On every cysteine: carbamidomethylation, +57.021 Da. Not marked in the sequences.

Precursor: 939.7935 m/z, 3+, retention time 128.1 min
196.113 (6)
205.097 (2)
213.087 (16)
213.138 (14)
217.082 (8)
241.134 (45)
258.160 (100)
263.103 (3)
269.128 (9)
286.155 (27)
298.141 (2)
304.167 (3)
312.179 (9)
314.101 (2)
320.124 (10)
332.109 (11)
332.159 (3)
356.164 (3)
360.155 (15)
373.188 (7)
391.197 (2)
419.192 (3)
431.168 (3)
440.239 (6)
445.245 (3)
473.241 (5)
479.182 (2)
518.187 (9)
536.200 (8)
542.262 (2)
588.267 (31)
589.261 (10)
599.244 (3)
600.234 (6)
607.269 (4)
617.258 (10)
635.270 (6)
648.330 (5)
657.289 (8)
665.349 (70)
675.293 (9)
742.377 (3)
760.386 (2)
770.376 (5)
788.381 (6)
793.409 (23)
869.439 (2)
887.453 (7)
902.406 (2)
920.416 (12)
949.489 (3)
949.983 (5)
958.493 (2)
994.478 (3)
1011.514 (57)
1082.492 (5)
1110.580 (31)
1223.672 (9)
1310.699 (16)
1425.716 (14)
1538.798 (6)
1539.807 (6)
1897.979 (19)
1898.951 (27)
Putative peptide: WVSEDFGVPDFLDSLVAFQPQQHR, probability 0.99
PTMs: none; Molecular formula: C130H185N33O38; Theoretical neutral mass: 2816.3558 Da; Precursor mass error: +1.0 ppm; Bond coverage: 14 of 23; Observed mass: 2816.359 Da; Residues the ladder does not order: W1-V2, E4-D5, F6-V8, P9-F11, A17-F18, P20-Q21, H23-R24
Ions assigned: [(205.097, "internal FG"), (213.087, "internal PD"), (217.082, "internal SE"), (258.160, "a2"), (263.103, "internal DF"), (286.155, "b2"), (304.167, "internal FGV"), (312.179, "y2"), (314.101, "internal SED-18"), (320.124, "internal DFG"), (332.109, "internal SED"), (360.155, "internal PDF"), (373.188, "b3"), (419.192, "internal DFGV"), (440.239, "y3"), (473.241, "internal PDFL"), (479.182, "internal SEDF"), (588.267, "internal PDFLD"), (589.261, "a5"), (599.244, "b5-18"), (617.258, "b5"), (648.330, "y5-17"), (665.349, "y5"), (793.409, "y6"), (902.406, "b8-18"), (920.416, "b8"), (949.489, "y16^2"), (949.983, "y16^2 isotope"), (994.478, "y8-17"), (1011.514, "y8"), (1110.580, "y9"), (1223.672, "y10"), (1310.699, "y11"), (1425.716, "y12"), (1538.798, "y13"), (1539.807, "y13 isotope"), (1897.979, "y16")]

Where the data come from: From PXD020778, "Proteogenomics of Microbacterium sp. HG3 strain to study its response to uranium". The sample is from Microbacterium sp. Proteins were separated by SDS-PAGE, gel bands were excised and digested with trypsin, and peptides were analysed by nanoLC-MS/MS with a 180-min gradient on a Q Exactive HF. Sample details: strain: HG3. Digestion protease: trypsin. Spectrometer: Q Exactive HF.